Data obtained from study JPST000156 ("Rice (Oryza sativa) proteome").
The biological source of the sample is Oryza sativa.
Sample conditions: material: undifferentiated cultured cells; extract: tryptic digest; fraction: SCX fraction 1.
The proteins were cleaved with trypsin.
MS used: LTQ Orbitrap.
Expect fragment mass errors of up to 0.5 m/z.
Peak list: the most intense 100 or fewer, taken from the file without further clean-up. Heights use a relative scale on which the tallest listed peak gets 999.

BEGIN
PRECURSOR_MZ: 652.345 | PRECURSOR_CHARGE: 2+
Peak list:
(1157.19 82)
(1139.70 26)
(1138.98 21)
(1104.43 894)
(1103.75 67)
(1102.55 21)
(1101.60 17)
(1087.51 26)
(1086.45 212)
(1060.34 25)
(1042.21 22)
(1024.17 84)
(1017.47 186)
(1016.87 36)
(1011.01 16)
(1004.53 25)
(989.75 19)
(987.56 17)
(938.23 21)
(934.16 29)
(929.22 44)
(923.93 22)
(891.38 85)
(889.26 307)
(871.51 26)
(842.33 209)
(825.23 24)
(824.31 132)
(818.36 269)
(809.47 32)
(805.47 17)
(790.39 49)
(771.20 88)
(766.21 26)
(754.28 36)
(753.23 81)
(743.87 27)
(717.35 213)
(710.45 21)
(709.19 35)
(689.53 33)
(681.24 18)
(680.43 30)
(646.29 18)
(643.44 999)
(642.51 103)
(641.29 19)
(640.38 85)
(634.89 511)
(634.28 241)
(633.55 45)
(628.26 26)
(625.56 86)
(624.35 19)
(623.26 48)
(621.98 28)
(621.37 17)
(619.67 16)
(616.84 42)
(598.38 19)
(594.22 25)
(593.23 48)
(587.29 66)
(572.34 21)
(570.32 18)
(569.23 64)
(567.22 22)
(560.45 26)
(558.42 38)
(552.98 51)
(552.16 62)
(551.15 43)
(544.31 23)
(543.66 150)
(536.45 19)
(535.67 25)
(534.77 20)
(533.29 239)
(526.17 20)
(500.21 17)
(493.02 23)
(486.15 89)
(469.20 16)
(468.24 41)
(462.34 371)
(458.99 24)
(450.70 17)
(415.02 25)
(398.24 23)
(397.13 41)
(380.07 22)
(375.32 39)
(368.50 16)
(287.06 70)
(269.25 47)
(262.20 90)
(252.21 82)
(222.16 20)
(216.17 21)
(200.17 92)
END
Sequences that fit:
1) AQSQATALASIDK | 99%
Formula: C54H94N16O21
Monoisotopic mass: 1302.6779 Da
Explained intensity: 61%
Bonds covered: 9 of 12
Protein match: Os06g0608500 protein (Os06g0608500, A3BDG1)
Species: Oryza sativa
Residues whose order the peaks leave open: A1-Q2, A7-L8, D12-K13
Peak annotations: 200.17 is b2+ | 262.20 is y2+ | 287.06 is b3+ | 375.32 is y3+ | 397.13 is b4-H2O+ | 415.02 is b4+ | 462.34 is y4+ | 468.24 is b5-H2O+ | 486.15 is b5+ | 533.29 is y5+ | 569.23 is b6-H2O+ | 570.32 is b6-H2O+ isotope | 587.29 is b6+ | 628.26 is y6-H2O+ | 640.38 is b7-H2O+ | 643.44 is prec-H2O++ | 717.35 is y7+ | 753.23 is b8-H2O+ | 771.20 is b8+ | 818.36 is y8+ | 824.31 is b9-H2O+ | 842.33 is b9+ | 871.51 is y9-H2O+ | 889.26 is y9+ | 1017.47 is y10+ | 1086.45 is y11-H2O+ | 1104.43 is y11+